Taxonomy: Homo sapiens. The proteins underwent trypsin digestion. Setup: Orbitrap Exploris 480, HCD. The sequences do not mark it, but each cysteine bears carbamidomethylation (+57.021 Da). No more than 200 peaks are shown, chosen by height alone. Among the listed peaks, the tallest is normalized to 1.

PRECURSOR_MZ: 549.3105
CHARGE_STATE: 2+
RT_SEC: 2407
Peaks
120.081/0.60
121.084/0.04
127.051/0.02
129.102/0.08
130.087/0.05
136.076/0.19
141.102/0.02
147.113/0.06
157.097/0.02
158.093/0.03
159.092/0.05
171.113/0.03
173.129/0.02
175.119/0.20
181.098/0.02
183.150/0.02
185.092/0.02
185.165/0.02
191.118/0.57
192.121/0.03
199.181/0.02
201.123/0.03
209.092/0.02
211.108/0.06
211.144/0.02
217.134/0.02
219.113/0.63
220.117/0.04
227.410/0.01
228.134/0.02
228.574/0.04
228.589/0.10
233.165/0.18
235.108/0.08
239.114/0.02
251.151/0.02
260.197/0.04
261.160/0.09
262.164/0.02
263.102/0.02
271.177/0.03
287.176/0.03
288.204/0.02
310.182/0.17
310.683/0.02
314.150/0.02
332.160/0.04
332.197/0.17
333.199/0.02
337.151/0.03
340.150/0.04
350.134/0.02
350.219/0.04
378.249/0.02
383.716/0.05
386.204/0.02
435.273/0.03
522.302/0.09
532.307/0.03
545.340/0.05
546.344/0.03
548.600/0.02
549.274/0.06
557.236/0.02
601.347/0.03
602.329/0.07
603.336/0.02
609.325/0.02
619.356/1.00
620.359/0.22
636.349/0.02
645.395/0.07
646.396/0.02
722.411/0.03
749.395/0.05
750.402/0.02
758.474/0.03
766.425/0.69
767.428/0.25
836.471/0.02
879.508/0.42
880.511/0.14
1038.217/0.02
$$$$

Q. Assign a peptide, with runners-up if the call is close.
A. AFIFPSFLR, probability 0.99

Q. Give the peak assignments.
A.
y1 175.119
y2 288.204
y3 435.273
y4 522.302
y5 619.356
y5^2 310.182
y6 766.425
y6^2 383.716
y7 879.508
b2 219.113
b3 332.197
y1-NH3 158.093
y2-NH3 271.177
y5-H2O 601.347
y5-NH3 602.329
y6-NH3 749.395
a2 191.118
PS-CO internal 157.097
PS internal 185.092
FI-CO internal 233.165
SF internal 235.108
FI internal 261.160
FPS-H2O internal 314.150
FPS internal 332.160
Imm-F 120.081
Imm-F M+1 121.084
a2 M+1 192.121
b2 M+1 220.117
FI internal M+1 262.164
y5^2 M+1 310.683
b3 M+1 333.199
y5-NH3 M+1 603.336
y5 M+1 620.359
y6-NH3 M+1 750.402
y6 M+1 767.428
y7 M+1 880.511